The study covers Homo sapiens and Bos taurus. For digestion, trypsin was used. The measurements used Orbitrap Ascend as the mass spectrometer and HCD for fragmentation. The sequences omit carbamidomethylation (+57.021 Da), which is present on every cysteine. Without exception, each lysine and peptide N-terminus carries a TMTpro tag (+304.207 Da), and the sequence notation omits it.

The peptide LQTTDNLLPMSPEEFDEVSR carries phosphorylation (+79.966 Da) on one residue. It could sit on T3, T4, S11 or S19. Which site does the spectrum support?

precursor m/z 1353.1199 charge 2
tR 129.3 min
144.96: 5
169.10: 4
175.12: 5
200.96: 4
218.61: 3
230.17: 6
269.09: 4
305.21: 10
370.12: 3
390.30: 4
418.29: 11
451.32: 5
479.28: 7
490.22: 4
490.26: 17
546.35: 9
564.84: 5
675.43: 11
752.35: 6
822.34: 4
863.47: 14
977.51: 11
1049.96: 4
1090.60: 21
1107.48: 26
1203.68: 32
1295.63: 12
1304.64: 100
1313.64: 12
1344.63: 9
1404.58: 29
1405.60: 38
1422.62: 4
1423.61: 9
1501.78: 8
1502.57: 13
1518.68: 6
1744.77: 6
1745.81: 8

The site of modification is S11; the peptide is LQTTDNLLPMS(ph)PEEFDEVSR. A fit to b5 at 863.47, b7 at 1090.60 and b8 at 1203.68 is obtained with S11 and not with T4. The assignment to S11 agrees with b5 at 863.47, b7 at 1090.60 and b8 at 1203.68, while the assignment to T3 does not. The assignment to S11 agrees with y4 at 490.26, y6 at 752.35 and y9 at 1107.48, while the assignment to S19 does not.

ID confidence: very high
Labelled peaks:
y1	175.12
whole tag	305.21
a1	390.30
b1	418.29
y4	490.26
b2	546.35
y6	752.35
b5	863.47
b6	977.51
b7	1090.60
y9	1107.48
b8	1203.68
y12	1502.57